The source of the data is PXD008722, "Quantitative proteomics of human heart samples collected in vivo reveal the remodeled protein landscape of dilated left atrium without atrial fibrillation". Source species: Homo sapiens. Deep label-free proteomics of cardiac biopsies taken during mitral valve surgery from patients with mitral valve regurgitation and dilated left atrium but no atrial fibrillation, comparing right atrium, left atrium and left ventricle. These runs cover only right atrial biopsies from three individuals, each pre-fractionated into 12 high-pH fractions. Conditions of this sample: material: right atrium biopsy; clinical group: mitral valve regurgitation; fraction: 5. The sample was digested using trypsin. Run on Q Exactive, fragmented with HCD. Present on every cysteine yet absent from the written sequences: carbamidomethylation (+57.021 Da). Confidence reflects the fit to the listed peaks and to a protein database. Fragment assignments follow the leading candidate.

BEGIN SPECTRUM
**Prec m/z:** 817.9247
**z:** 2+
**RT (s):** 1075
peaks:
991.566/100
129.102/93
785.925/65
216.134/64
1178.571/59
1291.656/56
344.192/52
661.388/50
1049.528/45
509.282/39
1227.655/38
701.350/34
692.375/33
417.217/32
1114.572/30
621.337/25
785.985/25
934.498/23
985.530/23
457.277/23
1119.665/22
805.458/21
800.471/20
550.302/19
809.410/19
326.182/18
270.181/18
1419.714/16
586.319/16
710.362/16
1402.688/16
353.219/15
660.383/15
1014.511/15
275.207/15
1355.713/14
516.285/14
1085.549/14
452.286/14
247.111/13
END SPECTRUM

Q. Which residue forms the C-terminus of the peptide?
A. K (lysine).

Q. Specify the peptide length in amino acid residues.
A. Length: 14 residues.

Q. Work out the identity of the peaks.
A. 129.102 [y1-H2O]; 216.134 [b2]; 275.207 [y2]; 326.182 [b3-H2O]; 344.192 [b3]; 457.277 [b4]; 550.302 [y4]; 586.319 [b5]; 621.337 [y5]; 692.375 [y6]; 701.350 [b6]; 710.362 [y12 2+]; 785.925 [precursor-CH4SO 2+]; 805.458 [y7]; 809.410 [precursor-NH3 2+]; 934.498 [y8]; 985.530 [y9-CH4SO]; 1014.511 [b9]; 1049.528 [y9]; 1085.549 [b10]; 1114.572 [y10-CH4SO]; 1178.571 [y10]; 1227.655 [y11-CH4SO]; 1291.656 [y11]; 1355.713 [y12-CH4SO]; 1402.688 [y12-NH3]; 1419.714 [y12]

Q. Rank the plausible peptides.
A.
1) SKQLEDELAAM[+15.9949]QKK 99%

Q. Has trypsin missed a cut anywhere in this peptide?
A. Total missed: 2 (after K2 and K13).

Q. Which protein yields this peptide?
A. Tropomyosin alpha-3 chain (TPM3, P06753), residues 37 to 50.

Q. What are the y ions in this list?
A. y2, y4, y5, y6, y7, y8, y9, y10, y11 and y12.

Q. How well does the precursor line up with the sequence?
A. Calc. m/z 817.9245, error +0.2 ppm.